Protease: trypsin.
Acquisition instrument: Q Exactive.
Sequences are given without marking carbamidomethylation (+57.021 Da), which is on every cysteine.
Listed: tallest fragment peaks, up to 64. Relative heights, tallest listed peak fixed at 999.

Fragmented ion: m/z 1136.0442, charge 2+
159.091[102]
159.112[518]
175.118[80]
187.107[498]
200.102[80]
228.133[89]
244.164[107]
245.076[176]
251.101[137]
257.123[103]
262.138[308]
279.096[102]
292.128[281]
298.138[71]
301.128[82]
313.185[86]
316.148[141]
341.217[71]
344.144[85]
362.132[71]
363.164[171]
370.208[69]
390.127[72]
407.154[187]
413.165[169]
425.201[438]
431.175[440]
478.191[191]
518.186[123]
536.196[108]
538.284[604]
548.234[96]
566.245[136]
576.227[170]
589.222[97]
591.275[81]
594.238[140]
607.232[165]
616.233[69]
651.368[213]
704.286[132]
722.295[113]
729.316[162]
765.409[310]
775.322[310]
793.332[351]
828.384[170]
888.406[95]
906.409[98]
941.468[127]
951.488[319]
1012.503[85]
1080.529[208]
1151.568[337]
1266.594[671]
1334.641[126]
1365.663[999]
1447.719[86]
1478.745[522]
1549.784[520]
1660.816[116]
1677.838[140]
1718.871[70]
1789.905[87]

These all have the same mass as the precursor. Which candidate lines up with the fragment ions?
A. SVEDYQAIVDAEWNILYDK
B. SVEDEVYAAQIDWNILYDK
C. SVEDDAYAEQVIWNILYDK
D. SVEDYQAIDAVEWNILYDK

The answer is A.

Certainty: 99%
Fragment matches: 1365.663 [y11], 1266.594 [y10], 538.284 [y4], 1478.745 [y12], 1549.784 [y13], 159.112 [a2], 187.107 [b2], 431.175 [b4], 425.201 [y3], 793.332 [b7], 1151.568 [y9], 951.488 [y7], 775.322 [b7-H2O], 765.409 [y6], 262.138 [y2], 292.128 [int YQ], 651.368 [y5], 1080.529 [y8], 478.191 [int DYQA], 407.154 [int DYQ], 245.076 [int ED], 363.164 [int YQA], 576.227 [b5-H2O], 413.165 [b4-H2O], 316.148 [b3], 594.238 [b5], 1677.838 [y14], 251.101 [int DY-CO], 566.245 [a5], 704.286 [b6-H2O], 1660.816 [y14-NH3], 722.295 [b6], 536.196 [int EDYQ], 159.091 [imm W], 279.096 [int DY], 906.409 [b8], 888.406 [b8-H2O], 228.133 [int NI], 313.185 [int QAI], 344.144 [int VED], 301.128 [int WN], 200.102 [int QA], 298.138 [b3-H2O], 341.217 [int NIL]